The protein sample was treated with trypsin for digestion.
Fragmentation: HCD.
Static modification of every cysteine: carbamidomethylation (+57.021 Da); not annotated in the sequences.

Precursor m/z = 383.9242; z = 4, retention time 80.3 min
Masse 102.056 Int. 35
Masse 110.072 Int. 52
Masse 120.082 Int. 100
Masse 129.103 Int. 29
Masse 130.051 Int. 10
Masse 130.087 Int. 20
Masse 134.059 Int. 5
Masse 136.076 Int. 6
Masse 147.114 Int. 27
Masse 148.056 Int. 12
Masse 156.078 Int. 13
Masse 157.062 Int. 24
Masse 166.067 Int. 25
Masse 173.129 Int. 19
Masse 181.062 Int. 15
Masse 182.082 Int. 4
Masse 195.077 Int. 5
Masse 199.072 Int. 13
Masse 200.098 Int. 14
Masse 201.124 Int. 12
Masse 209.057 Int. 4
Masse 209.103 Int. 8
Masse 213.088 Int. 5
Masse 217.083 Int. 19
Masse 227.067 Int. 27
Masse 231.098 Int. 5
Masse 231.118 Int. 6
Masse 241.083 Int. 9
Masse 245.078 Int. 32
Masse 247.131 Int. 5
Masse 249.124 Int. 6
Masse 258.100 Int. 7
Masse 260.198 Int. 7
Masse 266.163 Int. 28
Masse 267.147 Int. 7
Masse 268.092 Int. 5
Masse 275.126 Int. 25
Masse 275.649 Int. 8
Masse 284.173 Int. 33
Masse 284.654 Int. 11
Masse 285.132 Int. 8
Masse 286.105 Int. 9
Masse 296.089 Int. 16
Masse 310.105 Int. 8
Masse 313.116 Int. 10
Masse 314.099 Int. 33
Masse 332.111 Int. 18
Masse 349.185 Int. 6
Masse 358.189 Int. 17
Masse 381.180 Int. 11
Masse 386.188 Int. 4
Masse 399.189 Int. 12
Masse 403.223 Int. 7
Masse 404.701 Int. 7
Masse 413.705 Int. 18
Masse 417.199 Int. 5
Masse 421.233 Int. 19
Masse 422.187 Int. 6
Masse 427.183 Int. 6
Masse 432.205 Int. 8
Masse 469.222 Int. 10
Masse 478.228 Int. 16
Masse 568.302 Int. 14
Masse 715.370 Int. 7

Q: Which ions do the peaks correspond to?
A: 147.114 y1 +K, 284.173 y2 +H, 421.233 y3 +H, 568.302 y4 +F, 284.654 y4²⁺, 715.370 y5 +F, 358.189 y5²⁺, 245.078 b2 +ED, 332.111 b3 +S, 129.103 y1-H2O, 130.087 y1-NH3, 266.163 y2-H2O, 267.147 y2-NH3, 403.223 y3-H2O, 413.705 y6-H2O²⁺, 478.228 y7-H2O²⁺, 227.067 b2-H2O, 314.099 b3-H2O, 427.183 b4-H2O, 102.056 a1, 217.083 a2, 173.129 internal SL-CO, 201.124 internal SL, 247.131 internal HH-CO, 275.126 internal HH, 432.205 internal FFH, 110.072 imm H, 120.082 imm F

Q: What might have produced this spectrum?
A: EDSLDEEFFHHK
Confidence: high

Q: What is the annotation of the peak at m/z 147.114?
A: mz=147.114; ion=y1; description=the last residue (K), charge 1+

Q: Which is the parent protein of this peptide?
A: Transport and Golgi organization protein 1 homolog (MIA3, Q5JRA6), residues 684 to 695.